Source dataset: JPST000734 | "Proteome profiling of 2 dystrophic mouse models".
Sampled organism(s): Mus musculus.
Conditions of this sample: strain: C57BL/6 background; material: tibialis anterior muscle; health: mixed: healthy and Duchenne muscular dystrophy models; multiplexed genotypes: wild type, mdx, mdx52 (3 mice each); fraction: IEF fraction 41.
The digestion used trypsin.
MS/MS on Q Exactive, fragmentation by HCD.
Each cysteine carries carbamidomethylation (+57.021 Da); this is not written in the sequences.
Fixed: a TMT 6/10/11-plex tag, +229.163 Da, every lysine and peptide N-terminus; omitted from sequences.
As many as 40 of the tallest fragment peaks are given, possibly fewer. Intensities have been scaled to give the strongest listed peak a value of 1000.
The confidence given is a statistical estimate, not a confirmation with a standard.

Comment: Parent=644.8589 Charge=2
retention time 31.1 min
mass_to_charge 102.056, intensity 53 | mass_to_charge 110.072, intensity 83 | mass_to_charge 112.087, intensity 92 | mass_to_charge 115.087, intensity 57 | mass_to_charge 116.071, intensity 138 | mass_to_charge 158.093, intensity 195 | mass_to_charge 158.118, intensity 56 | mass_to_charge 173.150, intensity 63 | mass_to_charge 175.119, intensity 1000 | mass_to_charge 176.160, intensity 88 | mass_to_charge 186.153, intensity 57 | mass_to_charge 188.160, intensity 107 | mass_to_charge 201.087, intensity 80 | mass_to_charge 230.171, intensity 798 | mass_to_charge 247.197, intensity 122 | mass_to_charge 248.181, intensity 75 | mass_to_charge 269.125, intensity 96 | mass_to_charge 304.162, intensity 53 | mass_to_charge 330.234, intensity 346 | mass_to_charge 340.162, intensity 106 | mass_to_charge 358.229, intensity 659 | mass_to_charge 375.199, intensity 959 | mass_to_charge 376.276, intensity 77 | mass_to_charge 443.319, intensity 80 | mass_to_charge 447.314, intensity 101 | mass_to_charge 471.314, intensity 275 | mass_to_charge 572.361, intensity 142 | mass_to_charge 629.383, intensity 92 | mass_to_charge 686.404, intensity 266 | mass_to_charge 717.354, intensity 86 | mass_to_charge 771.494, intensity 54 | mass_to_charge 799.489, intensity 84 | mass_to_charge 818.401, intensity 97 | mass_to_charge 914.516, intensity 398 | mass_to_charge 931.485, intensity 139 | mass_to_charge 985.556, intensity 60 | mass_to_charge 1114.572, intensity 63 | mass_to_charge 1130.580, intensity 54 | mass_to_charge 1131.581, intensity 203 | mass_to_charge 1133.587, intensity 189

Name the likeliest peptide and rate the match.
QLTGGLDAER [firm]

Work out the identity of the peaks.
102.056 -> Imm-E; 112.087 -> Imm-R-NH3; 158.093 -> y1-NH3; 175.119 -> y1; 201.087 -> internal AE; 230.171 -> whole tag; 304.162 -> y2; 330.234 -> a1; 358.229 -> b1; 375.199 -> y3; 443.319 -> a2; 471.314 -> b2; 572.361 -> b3; 629.383 -> b4; 686.404 -> b5; 717.354 -> y7; 771.494 -> a6; 799.489 -> b6; 818.401 -> y8; 914.516 -> b7; 931.485 -> y9; 985.556 -> b8

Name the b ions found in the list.
b1, b2, b3, b4, b5, b6, b7 and b8.

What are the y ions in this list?
y1, y2, y3, y7, y8 and y9.